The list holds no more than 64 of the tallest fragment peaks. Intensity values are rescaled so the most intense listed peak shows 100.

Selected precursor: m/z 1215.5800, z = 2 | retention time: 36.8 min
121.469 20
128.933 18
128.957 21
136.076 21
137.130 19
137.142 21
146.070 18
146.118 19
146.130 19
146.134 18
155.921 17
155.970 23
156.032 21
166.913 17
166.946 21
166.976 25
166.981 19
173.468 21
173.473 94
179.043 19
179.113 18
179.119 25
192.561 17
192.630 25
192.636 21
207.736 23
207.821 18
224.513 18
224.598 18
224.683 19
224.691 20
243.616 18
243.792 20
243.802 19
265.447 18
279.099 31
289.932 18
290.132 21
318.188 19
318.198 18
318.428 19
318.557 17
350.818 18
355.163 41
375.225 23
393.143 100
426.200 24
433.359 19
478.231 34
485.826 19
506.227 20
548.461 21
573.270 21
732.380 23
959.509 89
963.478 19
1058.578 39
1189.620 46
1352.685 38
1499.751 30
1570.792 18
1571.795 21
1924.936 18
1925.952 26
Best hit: YDNLPEQAFYMVGGIEEVVEK
Chance of being right: 99%
Not ruled out: none in contention
Chemical formula: C110H164N24O36S | Monoisotopic mass: 2429.1461 Da | Share of listed intensity explained: 41% | Bond coverage: 11 of 20 | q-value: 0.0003 | Protein's organism: Kuenenia stuttgartiensis | Order not fixed by the main ion series: Y1-D2, P5-Q7, G13-I15, E16-V18, V19-K21
Identified fragments:
Imm-Y	136.08
b2	279.10
internal PEQ	355.16
y3	375.23
b3	393.14
internal PEQA	426.20
a4	478.23
b4	506.23
internal PEQAF	573.27
y6	732.38
y9	959.51
y10	1058.58
y11	1189.62
y12	1352.69
y13	1499.75
y14	1570.79
y14 M+1	1571.80
y17	1924.94
y17 M+1	1925.95

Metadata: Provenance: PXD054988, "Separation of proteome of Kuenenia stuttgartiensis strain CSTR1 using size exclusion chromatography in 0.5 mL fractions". Sample origin: Candidatus Kuenenia stuttgartensis. The sample: run type: fraction series; strain: CSTR1; material: cell extract; extract: size exclusion fraction F3 (0.5 mL); fraction: F3. The protease here was trypsin. The spectra come from Orbitrap Fusion, and fragmentation was by HCD.